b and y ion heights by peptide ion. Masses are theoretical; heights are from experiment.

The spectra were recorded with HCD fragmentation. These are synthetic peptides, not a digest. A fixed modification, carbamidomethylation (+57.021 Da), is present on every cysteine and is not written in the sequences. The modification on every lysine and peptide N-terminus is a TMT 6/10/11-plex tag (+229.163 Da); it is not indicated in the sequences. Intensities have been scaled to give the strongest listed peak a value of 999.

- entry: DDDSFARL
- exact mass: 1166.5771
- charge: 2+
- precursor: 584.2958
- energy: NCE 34
| ProductMz | INTENSITY | assignment |
| ---: | ---: | ---: |
| 288.2030 | 60 | y2 |
| 345.1971 | 220 | b1 |
| 359.2401 | 50 | y3 |
| 460.2241 | 400 | b2 |
| 506.3085 | 40 | y4 |
| 518.7485 | 529 | b7²⁺ |
| 575.2510 | 999 | b3 |
| 593.3406 | 819 | y5 |
| 662.2831 | 400 | b4 |
| 708.3675 | 230 | y6 |
| 809.3515 | 320 | b5 |
| 823.3945 | 140 | y7 |
| 880.3886 | 180 | b6 |

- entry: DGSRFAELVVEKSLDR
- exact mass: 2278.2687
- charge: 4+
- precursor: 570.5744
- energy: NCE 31
| ProductMz | INTENSITY | assignment |
| ---: | ---: | ---: |
| 175.1190 | 651 | y1 |
| 323.1795 | 232 | b4²⁺ |
| 345.1971 | 139 | b1 |
| 396.7137 | 23 | b5²⁺ |
| 424.2636 | 139 | y5²⁺ |
| 488.7849 | 46 | y6²⁺ |
| 496.7536 | 163 | b7²⁺ |
| 538.3191 | 163 | y7²⁺ |
| 553.2956 | 163 | b8²⁺ |
| 587.8533 | 209 | y8²⁺ |
| 597.3453 | 116 | b12³⁺ |
| 597.6824 | 93 | y13³⁺ |
| 602.8298 | 139 | b9²⁺ |
| 626.3560 | 93 | b13³⁺ |
| 626.6931 | 93 | y14³⁺ |
| 644.3953 | 186 | y9²⁺ |
| 645.7002 | 256 | y15³⁺ |
| 652.3640 | 46 | b10²⁺ |
| 664.0507 | 70 | b14³⁺ |
| 702.3929 | 999 | b15³⁺ |
| 708.9166 | 70 | y10²⁺ |
| 716.8853 | 46 | b11²⁺ |
| 744.4352 | 70 | y11²⁺ |
| 817.9694 | 93 | y12²⁺ |

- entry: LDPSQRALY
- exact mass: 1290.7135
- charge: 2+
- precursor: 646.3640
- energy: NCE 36
| ProductMz | INTENSITY | assignment |
| ---: | ---: | ---: |
| 182.0812 | 30 | y1 |
| 343.2543 | 60 | b1 |
| 458.2812 | 569 | b2 |
| 463.7665 | 70 | b6²⁺ |
| 499.2850 | 30 | b7²⁺ |
| 522.3035 | 10 | y4 |
| 555.3340 | 10 | b3 |
| 555.8271 | 40 | b8²⁺ |
| 642.3660 | 60 | b4 |
| 650.3621 | 10 | y5 |
| 737.3940 | 10 | y6 |
| 770.4246 | 30 | b5 |
| 834.4468 | 999 | y7 |
| 949.4738 | 50 | y8 |

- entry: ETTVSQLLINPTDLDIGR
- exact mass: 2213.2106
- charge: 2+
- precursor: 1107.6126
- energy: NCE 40
| ProductMz | INTENSITY | assignment |
| ---: | ---: | ---: |
| 175.1190 | 230 | y1 |
| 232.1404 | 100 | y2 |
| 345.2245 | 999 | y3 |
| 359.2128 | 340 | b1 |
| 460.2514 | 300 | y4 |
| 561.3082 | 410 | b3 |
| 573.3355 | 539 | y5 |
| 660.3766 | 290 | b4 |
| 688.3624 | 50 | y6 |
| 747.4086 | 200 | b5 |
| 789.4101 | 20 | y7 |
| 875.4672 | 390 | b6 |
| 886.4629 | 200 | y8 |
| 988.5513 | 340 | b7 |
| 1000.5058 | 130 | y9 |
| 1101.6353 | 210 | b8 |
| 1113.5898 | 90 | y10 |
| 1214.7194 | 60 | b9 |
| 1226.6740 | 90 | y11 |
| 1328.7623 | 40 | b10 |
| 1339.7579 | 60 | y12 |
| 1467.8165 | 20 | y13 |
| 1554.8486 | 90 | y14 |
| 1653.9170 | 20 | y15 |
| 1754.9647 | 20 | y16 |
| 1856.0123 | 30 | y17 |

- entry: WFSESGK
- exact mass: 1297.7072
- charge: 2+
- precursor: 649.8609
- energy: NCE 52
| ProductMz | INTENSITY | assignment |
| ---: | ---: | ---: |
| 376.2757 | 260 | y1 |
| 416.2495 | 999 | b1 |
| 433.2972 | 280 | y2 |
| 520.3292 | 160 | y3 |
| 563.3179 | 260 | b2 |
| 649.3718 | 60 | y4 |
| 650.3500 | 130 | b3 |
| 736.4039 | 50 | y5 |
| 779.3926 | 80 | b4 |

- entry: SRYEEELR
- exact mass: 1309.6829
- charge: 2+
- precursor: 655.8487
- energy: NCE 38
| ProductMz | INTENSITY | assignment |
| ---: | ---: | ---: |
| 175.1190 | 639 | y1 |
| 288.2030 | 999 | y2 |
| 417.2456 | 120 | y3 |
| 512.2509 | 140 | b6²⁺ |
| 546.2882 | 120 | y4 |
| 765.4092 | 120 | b4 |
| 838.3941 | 120 | y6 |
| 894.4518 | 190 | b5 |
| 1023.4944 | 360 | b6 |
| 1136.5785 | 110 | b7 |